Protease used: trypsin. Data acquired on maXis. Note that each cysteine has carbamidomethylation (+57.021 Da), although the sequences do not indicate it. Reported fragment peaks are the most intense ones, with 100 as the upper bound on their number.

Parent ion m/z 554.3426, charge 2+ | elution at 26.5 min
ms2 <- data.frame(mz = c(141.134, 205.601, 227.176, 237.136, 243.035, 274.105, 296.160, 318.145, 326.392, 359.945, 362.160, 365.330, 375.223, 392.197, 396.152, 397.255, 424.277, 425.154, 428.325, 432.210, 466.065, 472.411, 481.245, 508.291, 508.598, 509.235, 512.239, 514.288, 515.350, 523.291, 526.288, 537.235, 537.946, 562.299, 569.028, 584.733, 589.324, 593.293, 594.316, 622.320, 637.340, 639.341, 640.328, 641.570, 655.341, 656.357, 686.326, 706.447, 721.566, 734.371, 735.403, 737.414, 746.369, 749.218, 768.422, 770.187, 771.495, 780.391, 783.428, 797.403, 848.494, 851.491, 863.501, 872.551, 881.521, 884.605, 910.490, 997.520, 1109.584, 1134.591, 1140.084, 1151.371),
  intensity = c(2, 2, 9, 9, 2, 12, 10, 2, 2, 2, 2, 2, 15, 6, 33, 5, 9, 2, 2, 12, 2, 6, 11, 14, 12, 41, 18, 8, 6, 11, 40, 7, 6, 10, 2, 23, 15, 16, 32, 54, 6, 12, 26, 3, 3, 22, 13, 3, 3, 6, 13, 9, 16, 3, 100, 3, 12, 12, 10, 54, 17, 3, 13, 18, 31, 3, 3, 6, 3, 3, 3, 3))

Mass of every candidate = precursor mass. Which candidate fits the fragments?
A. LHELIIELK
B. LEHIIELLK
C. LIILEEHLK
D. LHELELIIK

The answer is C. Ion types: b and y; matched: 1 for A, 2 for B, 7 for C and 3 for D.

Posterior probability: 99%
Matched peaks:
mz,ion
227.176,b(2)
396.152,int(EEH)
397.255,y(3)
508.291,y(4)-H2O
509.235,int(LEEH)
526.288,y(4)
637.340,y(5)-H2O
655.341,y(5)
768.422,y(6)
848.494,b(7)
863.501,y(7)-H2O
881.521,y(7)